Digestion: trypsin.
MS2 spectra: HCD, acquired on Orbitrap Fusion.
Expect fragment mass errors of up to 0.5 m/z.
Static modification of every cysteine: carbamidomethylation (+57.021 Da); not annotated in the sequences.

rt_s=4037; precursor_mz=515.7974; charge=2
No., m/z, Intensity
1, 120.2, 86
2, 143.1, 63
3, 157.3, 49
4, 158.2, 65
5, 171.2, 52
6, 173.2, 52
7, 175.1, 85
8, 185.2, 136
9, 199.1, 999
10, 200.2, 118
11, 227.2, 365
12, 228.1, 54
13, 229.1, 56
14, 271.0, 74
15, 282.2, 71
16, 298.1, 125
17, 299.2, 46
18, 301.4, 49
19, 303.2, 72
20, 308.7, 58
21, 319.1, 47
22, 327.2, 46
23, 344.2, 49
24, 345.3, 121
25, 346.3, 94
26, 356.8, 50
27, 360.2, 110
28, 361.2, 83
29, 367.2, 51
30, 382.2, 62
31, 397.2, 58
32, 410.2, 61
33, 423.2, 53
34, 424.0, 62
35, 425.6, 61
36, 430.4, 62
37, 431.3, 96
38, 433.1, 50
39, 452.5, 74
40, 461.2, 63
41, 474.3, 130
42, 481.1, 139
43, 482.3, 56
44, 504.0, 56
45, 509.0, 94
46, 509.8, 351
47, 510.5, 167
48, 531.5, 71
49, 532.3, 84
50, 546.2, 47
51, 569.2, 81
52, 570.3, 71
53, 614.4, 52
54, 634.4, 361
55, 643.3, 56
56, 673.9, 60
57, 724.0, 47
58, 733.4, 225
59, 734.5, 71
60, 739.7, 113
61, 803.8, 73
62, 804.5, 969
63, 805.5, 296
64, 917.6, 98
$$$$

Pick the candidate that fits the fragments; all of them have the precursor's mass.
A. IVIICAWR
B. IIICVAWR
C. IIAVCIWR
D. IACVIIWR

Candidate C.

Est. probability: 0.99
Peak identities: 158.2: y1-NH3; 175.1: y1; 199.1: a2; 227.2: b2; 298.1: b3; 344.2: y2-NH3; 397.2: b4; 474.3: y3; 634.4: y4; 733.4: y5; 734.5: y5+i; 804.5: y6; 805.5: y6+i; 917.6: y7